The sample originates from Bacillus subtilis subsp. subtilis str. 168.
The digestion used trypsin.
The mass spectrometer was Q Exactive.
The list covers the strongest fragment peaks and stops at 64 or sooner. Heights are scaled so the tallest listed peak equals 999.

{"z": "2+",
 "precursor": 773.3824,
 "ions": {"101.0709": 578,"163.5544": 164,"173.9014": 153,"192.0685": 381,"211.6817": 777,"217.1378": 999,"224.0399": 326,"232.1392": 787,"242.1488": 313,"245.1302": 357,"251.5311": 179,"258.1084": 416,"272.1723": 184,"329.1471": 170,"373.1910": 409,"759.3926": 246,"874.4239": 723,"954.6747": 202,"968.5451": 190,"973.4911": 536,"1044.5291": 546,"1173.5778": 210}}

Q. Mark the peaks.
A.
- immonium Q, 101.0709
- a_2, 217.1378
- y_2, 232.1392
- LQ internal, 242.1488
- b_2, 245.1302
- QE internal, 258.1084
- QEA internal, 329.1471
- b_3, 373.1910
- y_7, 759.3926
- y_8, 874.4239
- y_9, 973.4911
- y_10, 1044.5291
- y_11, 1173.5778

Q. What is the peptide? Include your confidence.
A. MLQEAVDALIDN[+0.9840]GR (very strong)

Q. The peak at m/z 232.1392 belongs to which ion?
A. Identity of m/z 232.1392: y_2 - the last 2 residues (GR), charge 1+.

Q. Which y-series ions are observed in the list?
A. y2, y7, y8, y9, y10 and y11.

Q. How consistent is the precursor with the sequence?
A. The error is -0.1 ppm, given a calculated m/z of 773.3825.